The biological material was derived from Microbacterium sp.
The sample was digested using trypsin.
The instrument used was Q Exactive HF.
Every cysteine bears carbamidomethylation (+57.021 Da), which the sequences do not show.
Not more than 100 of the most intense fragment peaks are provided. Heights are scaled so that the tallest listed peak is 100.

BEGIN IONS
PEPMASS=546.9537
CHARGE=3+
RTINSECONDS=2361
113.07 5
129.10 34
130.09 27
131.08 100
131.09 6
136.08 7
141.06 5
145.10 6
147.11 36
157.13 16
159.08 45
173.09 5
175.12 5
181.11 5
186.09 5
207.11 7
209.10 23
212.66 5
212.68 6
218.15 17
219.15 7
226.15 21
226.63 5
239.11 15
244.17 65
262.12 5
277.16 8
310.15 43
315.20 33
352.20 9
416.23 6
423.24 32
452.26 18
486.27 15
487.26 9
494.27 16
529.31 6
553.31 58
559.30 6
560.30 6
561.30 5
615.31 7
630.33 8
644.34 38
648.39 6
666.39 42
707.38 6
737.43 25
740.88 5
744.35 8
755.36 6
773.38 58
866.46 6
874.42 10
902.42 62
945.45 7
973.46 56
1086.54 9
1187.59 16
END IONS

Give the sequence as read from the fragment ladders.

Precursor: m/z 546.9537; charge: 3+; neutral mass: 1637.839 Da.

For the y series, read from the C-terminus and start from water plus a proton (19.018):
y1 147.11: +128.09 = K
y2 244.17: +97.06 = P
y3 315.20: +71.03 = A
y4 452.26: +137.06 = H
y5 553.31: +101.05 = T
y6 666.39: +113.08 = L/I
y7 737.43: +71.04 = A
Gap from the last y ion to MH+: 901.42 = an open gap

b ladder from the N-terminus, baseline proton = 1.007:
b2 159.08: +158.07 = a gap, perhaps A + S, or G + T
b4 416.23: +257.15 = a gap, perhaps E + K, or R + T
b5 529.31: +113.08 = L/I
b6 644.34: +115.03 = D
b7 773.38: +129.04 = E
b8 902.42: +129.04 = E
b9 973.46: +71.04 = A
b10 1086.54: +113.08 = L/I
b11 1187.59: +101.05 = T

Partial sequence: (158.07 Da)(257.15 Da)LDEEALTHAPK. L = Leu or Ile.

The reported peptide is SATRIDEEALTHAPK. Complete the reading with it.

158.07: SA, 158.069 by calculation
257.15: TR, 257.149 by calculation
Total: 1637.837 Da calculated, 1637.839 Da from the precursor.

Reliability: 99%
Peak identities: 147.11 (y1) | 244.17 (y2) | 315.20 (y3) | 452.26 (y4) | 226.63 (y4++) | 553.31 (y5) | 277.16 (y5++) | 666.39 (y6) | 737.43 (y7) | 159.08 (b2) | 416.23 (b4) | 529.31 (b5) | 644.34 (b6) | 773.38 (b7) | 902.42 (b8) | 973.46 (b9) | 1086.54 (b10) | 1187.59 (b11) | 129.10 (y1-H2O) | 130.09 (y1-NH3) | 226.15 (y2-H2O) | 648.39 (y6-H2O) | 141.06 (b2-H2O) | 131.08 (a2) | 874.42 (a8) | 145.10 (int(AT-CO)) | 173.09 (int(AT)) | 181.11 (int(HA-CO)) | 209.10 (int(HA)) | 239.11 (int(TH)) | 310.15 (int(THA)) | 352.20 (int(LTH)) | 423.24 (int(ALTH)) | 486.27 (int(TRID))